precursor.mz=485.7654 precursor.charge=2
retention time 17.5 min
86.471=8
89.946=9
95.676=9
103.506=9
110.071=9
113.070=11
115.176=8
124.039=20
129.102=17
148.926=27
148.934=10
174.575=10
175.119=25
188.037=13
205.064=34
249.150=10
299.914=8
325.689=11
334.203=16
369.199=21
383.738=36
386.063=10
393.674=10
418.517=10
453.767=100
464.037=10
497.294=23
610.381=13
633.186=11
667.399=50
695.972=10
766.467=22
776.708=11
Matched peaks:
imm H	110.07
y1+	175.12
b2+	205.06
y4++	249.15
y6-NH3++	325.69
y6++	334.20
y3+	369.20
y7++	383.74
precursor-CH4SO++	453.77
y4+	497.29
y5+	610.38
y6+	667.40
y7+	766.47
First choice: GM(ox)VGIKGHR, very strong
Modifications: oxidation on M2
Bonds covered: 6 of 8
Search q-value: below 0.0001
From protein: Phosphoserine aminotransferase (serC, A0A2D3L5L3)
Protein positions: 316-324
Protein's organism: Prevotella intermedia

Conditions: This one is from Prevotella intermedia ATCC 25611 = DSM 20706. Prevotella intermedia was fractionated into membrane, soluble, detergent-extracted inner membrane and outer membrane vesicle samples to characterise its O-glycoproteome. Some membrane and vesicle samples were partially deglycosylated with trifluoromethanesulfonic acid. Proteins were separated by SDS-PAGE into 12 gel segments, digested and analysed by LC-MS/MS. Sample conditions: strain: ATCC 25611. The peptides come from proteins digested with trypsin. Instrument | Orbitrap Fusion Lumos.